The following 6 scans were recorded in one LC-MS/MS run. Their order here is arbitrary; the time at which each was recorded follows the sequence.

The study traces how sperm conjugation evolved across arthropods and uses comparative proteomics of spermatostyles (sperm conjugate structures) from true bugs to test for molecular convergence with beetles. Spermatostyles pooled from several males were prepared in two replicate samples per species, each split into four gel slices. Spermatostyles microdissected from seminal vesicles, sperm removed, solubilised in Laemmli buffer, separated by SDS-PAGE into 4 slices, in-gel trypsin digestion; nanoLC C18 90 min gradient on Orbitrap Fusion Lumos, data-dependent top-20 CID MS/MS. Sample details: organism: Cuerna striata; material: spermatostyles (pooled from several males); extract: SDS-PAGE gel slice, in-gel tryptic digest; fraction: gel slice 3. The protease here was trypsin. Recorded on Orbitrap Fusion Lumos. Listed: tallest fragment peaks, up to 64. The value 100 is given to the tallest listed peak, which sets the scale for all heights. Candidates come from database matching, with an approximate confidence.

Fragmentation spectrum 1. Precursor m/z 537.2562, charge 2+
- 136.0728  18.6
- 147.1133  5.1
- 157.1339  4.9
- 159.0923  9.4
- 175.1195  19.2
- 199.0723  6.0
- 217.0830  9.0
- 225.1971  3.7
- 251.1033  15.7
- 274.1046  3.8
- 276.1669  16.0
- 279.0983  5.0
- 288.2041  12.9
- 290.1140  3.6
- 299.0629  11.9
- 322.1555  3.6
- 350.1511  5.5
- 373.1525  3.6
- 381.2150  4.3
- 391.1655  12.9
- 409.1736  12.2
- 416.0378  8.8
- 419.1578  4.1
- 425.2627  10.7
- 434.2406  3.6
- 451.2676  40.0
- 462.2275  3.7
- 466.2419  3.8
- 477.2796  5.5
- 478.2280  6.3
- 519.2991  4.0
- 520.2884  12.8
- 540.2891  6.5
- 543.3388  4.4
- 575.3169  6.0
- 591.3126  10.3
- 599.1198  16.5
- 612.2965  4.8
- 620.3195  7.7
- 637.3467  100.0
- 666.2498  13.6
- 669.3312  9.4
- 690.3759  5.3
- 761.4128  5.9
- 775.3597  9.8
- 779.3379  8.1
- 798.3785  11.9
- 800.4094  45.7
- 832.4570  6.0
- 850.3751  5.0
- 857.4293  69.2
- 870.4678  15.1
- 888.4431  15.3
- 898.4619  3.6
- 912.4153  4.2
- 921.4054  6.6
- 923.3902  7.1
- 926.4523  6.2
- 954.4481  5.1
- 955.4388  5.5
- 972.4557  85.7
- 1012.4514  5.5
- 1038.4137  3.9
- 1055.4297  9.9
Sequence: TN(+0.98)GYWYLR, probability 99%
Fragment annotation:
159.0923	immonium W
175.1195	y1
199.0723	b2-H2O
217.0830	b2
274.1046	b3
288.2041	y2
322.1555	internal YW-CO
350.1511	internal YW
419.1578	b4-H2O
434.2406	y3-NH3
451.2676	y3
620.3195	y4-NH3
637.3467	y4
800.4094	y5
857.4293	y6
955.4388	y7-NH3
972.4557	y7
tR = 77.8 min

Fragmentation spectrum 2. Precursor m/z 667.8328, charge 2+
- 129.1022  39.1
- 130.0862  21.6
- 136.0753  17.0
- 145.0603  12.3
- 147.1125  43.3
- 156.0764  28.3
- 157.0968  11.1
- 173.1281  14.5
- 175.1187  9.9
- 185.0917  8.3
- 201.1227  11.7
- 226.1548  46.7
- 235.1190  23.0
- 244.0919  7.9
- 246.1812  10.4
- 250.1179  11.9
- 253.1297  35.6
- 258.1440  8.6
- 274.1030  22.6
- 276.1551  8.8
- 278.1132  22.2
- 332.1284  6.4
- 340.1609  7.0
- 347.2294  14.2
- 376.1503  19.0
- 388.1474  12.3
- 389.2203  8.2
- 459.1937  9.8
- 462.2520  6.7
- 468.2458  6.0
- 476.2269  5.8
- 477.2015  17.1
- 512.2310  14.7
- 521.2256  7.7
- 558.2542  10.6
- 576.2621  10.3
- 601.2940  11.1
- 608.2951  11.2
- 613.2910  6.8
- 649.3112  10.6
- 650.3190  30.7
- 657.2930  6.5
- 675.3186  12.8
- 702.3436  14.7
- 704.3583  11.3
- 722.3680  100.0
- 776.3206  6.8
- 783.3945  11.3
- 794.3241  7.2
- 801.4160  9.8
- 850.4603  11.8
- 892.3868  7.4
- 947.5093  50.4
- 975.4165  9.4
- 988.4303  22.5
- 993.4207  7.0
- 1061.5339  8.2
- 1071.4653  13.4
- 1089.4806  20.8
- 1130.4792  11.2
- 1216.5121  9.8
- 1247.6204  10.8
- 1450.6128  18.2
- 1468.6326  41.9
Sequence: SGENPKPYDTVK, probability 99%
Fragment annotation:
129.1022	y1-H2O
130.0862	y1-NH3
136.0753	immonium Y
145.0603	b2
147.1125	y1
246.1812	y2
274.1030	b3
347.2294	y3
376.1503	internal PYD
388.1474	b4
462.2520	y4
576.2621	internal PYDTV
601.2940	internal PKPYD
608.2951	y5-NH3
613.2910	b6
702.3436	internal PKPYDT
704.3583	y6-H2O
722.3680	y6
850.4603	y7
947.5093	y8
988.4303	b9
1071.4653	b10-H2O
1089.4806	b10
1247.6204	y11
tR = 30.9 min

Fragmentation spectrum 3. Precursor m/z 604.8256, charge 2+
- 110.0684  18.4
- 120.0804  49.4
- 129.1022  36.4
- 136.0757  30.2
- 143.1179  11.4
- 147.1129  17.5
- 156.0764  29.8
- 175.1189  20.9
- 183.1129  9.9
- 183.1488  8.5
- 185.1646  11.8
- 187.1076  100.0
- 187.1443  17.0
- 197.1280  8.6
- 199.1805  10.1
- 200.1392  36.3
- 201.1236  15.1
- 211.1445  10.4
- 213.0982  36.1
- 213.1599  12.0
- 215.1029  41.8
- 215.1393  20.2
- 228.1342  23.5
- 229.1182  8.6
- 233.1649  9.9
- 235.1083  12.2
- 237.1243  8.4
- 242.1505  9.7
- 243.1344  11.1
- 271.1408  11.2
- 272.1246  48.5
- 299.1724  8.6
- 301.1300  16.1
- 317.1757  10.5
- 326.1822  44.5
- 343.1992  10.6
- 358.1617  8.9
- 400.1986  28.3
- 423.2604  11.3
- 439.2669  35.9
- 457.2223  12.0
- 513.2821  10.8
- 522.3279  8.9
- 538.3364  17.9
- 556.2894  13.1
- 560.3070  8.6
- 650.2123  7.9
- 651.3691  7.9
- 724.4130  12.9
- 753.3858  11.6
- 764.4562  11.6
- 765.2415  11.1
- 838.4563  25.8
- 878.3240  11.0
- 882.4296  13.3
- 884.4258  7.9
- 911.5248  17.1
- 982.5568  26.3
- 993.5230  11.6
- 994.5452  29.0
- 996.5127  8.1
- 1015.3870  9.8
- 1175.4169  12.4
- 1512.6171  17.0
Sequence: DVGVNWVILGH, probability 99%
Fragment annotation:
156.0764	y1
187.1076	a2
213.0982	y2
215.1029	b2
271.1408	internal GVN
272.1246	b3
326.1822	y3
400.1986	internal VNW
439.2669	y4
457.2223	internal GVNW
513.2821	internal NWVI
538.3364	y5
724.4130	y6
838.4563	y7
994.5452	y9
tR = 99.6 min

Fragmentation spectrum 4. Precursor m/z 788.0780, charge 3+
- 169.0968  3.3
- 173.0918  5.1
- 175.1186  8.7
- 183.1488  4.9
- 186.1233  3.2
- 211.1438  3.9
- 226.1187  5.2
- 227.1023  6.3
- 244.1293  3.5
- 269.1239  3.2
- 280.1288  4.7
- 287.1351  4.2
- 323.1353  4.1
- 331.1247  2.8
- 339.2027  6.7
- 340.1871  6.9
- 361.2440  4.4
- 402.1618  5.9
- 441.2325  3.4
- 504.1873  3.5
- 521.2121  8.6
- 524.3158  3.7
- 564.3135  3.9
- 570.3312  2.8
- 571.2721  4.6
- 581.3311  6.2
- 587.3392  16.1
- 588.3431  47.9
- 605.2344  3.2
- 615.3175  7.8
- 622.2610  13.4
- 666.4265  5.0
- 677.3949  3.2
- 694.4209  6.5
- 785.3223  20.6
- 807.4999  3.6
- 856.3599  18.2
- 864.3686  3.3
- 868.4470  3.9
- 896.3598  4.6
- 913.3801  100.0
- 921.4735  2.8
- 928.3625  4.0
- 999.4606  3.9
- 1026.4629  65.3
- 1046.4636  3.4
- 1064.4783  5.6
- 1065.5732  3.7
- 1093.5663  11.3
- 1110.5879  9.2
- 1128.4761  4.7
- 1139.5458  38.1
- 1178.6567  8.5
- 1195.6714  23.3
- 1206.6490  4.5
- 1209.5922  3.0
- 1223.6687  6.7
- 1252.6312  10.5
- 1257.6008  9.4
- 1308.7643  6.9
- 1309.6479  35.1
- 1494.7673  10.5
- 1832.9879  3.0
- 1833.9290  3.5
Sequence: ATNDKPLQK(+57.02)GLLLGAYTGC(+57.02)ER, probability 90%
Fragment annotation:
173.0918	b2
175.1186	y1
183.1488	internal PL-CO
211.1438	internal PL
244.1293	internal DK
269.1239	b3-H2O
287.1351	b3
331.1247	internal TND
339.2027	internal PLQ
402.1618	b4
504.1873	y4-NH3
521.2121	y4
524.3158	internal PLQK(+57.02)
605.2344	y5-NH3
622.2610	y5
694.4209	internal PLQK(+57.02)GL
785.3223	y6
856.3599	y7
868.4470	b8
896.3598	y8-NH3
913.3801	y8
1026.4629	y9
1093.5663	b10-NH3
1110.5879	b10
1139.5458	y10
1195.6714	a11
1206.6490	b11-NH3
1223.6687	b11
1252.6312	y11
1309.6479	y12
1494.7673	y13
tR = 65.6 min

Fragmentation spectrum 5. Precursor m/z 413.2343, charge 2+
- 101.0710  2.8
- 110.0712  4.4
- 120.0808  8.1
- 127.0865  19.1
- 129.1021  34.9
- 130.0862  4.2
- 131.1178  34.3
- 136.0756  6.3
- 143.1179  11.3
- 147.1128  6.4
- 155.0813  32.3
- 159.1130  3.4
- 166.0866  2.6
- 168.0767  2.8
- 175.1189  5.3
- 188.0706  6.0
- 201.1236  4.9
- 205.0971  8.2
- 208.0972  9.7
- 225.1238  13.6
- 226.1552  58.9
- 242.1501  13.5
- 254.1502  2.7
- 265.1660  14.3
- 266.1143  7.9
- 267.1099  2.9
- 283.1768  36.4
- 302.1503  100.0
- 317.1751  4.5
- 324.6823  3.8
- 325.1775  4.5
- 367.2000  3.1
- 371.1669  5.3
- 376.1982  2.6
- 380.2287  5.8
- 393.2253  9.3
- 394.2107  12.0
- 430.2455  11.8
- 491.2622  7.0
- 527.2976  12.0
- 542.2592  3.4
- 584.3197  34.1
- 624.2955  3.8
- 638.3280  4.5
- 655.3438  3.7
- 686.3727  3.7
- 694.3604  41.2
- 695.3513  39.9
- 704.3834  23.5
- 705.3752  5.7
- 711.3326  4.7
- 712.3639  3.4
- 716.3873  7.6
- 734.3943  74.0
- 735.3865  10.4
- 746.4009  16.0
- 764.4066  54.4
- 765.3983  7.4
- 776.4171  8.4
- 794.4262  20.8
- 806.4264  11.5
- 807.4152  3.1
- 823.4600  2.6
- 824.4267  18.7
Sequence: IQGPKPW, probability 99%
Fragment annotation:
101.0710	immonium Q
205.0971	y1
225.1238	b2-NH3
242.1501	b2
254.1502	b5-NH3 2+
283.1768	internal GPK
302.1503	y2
380.2287	internal GPKP
430.2455	y3
527.2976	y4
584.3197	y5
695.3513	y6-NH3
tR = 53.4 min

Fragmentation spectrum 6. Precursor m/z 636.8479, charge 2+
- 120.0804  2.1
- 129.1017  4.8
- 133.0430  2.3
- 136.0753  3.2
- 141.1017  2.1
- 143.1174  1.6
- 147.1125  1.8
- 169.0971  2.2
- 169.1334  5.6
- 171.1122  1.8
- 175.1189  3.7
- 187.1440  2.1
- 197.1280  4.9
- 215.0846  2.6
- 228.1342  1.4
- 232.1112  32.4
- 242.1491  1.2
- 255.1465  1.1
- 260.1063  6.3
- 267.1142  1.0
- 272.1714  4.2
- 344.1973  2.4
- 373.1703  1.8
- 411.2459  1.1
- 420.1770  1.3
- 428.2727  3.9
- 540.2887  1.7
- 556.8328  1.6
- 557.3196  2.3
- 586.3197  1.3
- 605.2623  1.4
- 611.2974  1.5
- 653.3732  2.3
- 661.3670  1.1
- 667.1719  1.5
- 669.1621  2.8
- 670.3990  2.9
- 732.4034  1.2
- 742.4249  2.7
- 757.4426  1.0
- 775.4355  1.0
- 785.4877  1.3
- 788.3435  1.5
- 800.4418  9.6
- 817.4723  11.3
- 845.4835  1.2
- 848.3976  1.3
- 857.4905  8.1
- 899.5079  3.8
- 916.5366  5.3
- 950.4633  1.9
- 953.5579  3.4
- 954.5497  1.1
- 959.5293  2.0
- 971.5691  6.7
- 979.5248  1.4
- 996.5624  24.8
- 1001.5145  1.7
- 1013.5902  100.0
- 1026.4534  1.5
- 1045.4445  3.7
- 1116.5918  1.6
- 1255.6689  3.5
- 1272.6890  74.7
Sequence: C(+57.02)VPVFLERPR, probability 99%
Fragment annotation:
120.0804	immonium F
133.0430	a1
169.1334	internal VP-CO
175.1189	y1
197.1280	internal VP
232.1112	a2
255.1465	y2-NH3
260.1063	b2
272.1714	y2
344.1973	internal PVF
411.2459	y3-NH3
428.2727	y3
540.2887	y4-NH3
556.8328	y9 2+
557.3196	y4
586.3197	internal PVFLE
653.3732	y5-NH3
670.3990	y5
742.4249	internal PVFLER
800.4418	y6-NH3
817.4723	y6
899.5079	y7-NH3
916.5366	y7
996.5624	y8-NH3
1001.5145	b8
1013.5902	y8
1272.6890	precursor
tR = 61.6 min